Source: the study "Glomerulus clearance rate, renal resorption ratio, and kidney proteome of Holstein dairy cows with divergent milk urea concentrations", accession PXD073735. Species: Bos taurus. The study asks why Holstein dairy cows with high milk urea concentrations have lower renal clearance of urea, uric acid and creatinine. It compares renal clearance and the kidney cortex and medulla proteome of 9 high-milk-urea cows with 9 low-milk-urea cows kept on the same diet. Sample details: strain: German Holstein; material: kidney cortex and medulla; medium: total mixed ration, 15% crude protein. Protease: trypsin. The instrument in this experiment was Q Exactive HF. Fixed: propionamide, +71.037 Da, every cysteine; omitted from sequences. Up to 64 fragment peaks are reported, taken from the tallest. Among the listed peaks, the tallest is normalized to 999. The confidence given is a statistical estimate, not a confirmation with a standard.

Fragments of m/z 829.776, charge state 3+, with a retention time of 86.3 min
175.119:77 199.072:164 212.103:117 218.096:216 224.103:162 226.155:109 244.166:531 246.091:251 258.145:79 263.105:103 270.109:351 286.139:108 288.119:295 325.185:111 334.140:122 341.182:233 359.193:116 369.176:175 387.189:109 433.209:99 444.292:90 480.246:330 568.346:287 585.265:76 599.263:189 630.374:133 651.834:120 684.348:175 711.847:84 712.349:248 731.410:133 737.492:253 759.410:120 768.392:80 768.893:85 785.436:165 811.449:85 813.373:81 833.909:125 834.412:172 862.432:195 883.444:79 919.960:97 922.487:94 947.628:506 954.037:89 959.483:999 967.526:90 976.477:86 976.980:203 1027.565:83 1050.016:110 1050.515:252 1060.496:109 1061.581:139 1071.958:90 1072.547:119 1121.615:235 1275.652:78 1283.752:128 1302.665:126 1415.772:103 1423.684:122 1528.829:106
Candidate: NMSTFINRPALGILPPENFVEK
How sure: probable
Chemical formula: C113H179N29O32S
Cleavages seen: 6 of 21
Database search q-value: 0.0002
Source protein: 4-aminobutyrate aminotransferase, mitochondrial (ABAT, F1MFB7)
Precursor neutral mass: 2486.306 Da
Specificity: one end was not made by the enzyme
Residues whose order the peaks leave open: N1-M2, S3-T4, I6-G12, P16-K22
Peaks accounted for:
| m/z | ion |
|---|---|
| 862.432 | y7 |
| 959.483 | y8 |
| 480.246 | y8²⁺ |
| 954.037 | y17²⁺ |
| 1027.565 | y18²⁺ |
| 1121.615 | y20²⁺ |
| 246.091 | b2 |
| 1302.665 | b12 |
| 651.834 | b12²⁺ |
| 1528.829 | b14 |
| 258.145 | y2-H2O |
| 218.096 | a2 |
| 585.265 | internal-PPENF |